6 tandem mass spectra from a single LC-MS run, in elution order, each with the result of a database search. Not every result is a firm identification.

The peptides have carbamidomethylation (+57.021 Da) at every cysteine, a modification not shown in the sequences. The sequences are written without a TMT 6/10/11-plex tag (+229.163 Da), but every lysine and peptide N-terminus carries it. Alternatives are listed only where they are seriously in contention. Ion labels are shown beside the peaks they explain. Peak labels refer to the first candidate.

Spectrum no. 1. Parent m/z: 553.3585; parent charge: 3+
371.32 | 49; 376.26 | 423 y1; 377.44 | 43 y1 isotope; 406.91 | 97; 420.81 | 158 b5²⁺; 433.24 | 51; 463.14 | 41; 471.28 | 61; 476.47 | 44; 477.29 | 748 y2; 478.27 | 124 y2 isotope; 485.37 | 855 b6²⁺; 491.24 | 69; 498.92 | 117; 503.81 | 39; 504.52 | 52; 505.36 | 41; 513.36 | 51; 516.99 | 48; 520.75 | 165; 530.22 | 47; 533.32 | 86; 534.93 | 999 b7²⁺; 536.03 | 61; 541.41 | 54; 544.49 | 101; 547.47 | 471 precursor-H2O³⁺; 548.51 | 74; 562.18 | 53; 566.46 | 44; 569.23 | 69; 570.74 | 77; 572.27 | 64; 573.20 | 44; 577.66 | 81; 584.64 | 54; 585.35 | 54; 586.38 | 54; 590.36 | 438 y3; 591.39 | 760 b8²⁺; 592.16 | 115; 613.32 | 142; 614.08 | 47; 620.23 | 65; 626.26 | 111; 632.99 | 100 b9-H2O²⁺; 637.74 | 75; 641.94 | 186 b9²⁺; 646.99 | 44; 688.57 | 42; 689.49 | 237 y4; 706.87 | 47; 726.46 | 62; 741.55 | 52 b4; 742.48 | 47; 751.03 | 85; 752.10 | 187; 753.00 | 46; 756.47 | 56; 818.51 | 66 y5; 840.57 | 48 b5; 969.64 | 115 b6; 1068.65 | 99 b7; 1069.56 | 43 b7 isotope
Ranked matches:
* REILVEVLTK	0.99

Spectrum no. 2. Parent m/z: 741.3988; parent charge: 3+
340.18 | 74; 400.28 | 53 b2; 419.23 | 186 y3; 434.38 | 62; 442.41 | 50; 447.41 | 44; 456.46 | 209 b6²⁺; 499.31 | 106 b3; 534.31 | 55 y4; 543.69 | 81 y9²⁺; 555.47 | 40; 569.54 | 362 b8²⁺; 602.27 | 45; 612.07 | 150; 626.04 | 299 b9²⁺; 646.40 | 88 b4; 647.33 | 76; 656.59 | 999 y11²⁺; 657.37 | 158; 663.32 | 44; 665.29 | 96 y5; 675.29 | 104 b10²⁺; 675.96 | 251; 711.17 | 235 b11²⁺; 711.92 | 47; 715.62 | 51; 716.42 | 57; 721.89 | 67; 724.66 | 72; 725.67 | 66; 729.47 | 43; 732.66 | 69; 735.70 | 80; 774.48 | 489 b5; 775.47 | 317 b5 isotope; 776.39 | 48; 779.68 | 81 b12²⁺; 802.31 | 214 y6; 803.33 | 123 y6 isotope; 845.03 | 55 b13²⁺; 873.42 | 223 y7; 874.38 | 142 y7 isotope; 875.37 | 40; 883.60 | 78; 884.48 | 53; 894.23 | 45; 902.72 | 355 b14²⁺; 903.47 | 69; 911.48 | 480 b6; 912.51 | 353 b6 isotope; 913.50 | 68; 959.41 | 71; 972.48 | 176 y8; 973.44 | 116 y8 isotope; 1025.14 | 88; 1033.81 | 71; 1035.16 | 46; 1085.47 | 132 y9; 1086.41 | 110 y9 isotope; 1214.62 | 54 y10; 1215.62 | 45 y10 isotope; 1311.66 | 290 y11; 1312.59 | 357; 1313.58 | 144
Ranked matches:
* GIVFQHPEIVAHMDLMR	0.99

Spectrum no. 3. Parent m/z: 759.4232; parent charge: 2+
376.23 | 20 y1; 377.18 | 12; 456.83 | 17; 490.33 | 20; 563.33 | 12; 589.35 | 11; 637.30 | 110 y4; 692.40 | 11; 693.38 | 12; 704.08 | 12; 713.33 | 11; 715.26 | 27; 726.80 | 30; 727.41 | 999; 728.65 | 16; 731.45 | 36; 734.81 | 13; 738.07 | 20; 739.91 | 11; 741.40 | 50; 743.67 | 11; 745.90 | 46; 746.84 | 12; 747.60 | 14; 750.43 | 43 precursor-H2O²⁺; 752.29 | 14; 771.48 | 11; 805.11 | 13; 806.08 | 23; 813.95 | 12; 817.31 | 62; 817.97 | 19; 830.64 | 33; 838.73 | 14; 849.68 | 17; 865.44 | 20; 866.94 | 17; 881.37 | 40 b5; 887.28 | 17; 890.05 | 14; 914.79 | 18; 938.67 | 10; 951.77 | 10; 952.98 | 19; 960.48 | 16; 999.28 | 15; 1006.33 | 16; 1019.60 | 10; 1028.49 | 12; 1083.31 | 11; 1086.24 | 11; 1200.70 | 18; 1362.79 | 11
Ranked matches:
* M(+15.99)LYLDFGGK	0.90

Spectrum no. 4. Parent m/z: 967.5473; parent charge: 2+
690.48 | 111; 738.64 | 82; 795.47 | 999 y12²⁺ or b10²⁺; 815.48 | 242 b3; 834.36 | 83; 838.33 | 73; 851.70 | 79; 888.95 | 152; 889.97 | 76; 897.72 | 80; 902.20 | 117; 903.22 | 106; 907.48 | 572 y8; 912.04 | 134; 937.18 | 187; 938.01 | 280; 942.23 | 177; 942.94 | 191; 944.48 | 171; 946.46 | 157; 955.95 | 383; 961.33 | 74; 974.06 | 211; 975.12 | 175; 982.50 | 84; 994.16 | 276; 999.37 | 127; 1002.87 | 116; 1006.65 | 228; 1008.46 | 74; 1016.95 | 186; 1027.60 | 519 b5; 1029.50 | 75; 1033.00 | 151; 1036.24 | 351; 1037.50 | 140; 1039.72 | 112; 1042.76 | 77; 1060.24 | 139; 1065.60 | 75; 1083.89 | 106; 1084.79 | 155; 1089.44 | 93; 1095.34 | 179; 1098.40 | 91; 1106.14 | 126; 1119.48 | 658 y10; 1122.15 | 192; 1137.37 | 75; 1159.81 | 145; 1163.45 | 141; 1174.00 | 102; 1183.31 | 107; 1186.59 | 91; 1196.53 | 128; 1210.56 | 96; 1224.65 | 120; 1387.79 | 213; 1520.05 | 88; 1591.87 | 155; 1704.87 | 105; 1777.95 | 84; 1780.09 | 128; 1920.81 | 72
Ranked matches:
* DIKPDNFLMGIGR	0.90

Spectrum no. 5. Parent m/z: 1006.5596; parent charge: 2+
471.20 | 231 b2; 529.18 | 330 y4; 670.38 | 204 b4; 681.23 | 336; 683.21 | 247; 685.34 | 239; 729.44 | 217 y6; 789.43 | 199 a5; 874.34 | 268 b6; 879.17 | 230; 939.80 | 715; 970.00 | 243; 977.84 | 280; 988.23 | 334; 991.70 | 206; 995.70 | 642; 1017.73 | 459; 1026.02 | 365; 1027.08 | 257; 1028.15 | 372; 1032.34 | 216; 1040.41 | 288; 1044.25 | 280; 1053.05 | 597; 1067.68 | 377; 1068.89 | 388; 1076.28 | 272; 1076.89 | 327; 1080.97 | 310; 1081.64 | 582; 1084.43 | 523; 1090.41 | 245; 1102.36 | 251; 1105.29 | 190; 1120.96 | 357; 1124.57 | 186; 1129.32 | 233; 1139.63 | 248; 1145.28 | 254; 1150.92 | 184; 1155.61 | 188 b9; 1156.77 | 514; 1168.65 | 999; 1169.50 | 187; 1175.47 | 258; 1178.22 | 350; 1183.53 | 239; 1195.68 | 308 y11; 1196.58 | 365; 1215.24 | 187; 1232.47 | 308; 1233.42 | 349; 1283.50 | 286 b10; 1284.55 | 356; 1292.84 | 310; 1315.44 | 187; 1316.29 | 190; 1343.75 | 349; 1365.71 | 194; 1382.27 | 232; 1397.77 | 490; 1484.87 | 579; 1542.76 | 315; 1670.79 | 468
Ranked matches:
* IQAQFGPLAQLSPQER	0.90

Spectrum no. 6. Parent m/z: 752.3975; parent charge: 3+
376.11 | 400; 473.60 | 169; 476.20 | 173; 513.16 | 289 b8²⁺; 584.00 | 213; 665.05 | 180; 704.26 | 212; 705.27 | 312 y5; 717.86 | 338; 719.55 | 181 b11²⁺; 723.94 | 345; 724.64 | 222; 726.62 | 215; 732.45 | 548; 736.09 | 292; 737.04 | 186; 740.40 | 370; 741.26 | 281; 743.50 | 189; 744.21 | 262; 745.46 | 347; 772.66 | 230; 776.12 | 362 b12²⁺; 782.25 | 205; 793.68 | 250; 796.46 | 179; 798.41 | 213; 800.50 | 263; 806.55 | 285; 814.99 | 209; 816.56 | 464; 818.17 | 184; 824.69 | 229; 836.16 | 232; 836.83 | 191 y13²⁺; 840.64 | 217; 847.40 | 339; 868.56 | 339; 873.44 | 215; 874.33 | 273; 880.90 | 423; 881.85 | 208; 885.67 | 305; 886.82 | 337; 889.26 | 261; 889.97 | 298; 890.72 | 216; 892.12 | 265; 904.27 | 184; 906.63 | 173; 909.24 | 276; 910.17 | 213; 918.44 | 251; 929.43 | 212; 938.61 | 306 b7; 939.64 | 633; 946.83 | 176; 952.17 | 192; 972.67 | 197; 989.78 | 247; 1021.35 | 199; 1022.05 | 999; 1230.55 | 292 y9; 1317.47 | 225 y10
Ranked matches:
* NPAAQQVSPEWIWACIR	0.50
* another sequence or form	0.50

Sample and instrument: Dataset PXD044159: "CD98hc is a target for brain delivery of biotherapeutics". This one is from Homo sapiens. The proteins underwent trypsin digestion. The fragmentation method was CID, and the measurements were made on Orbitrap Fusion. Fragment m/z values are accurate only to about 0.5.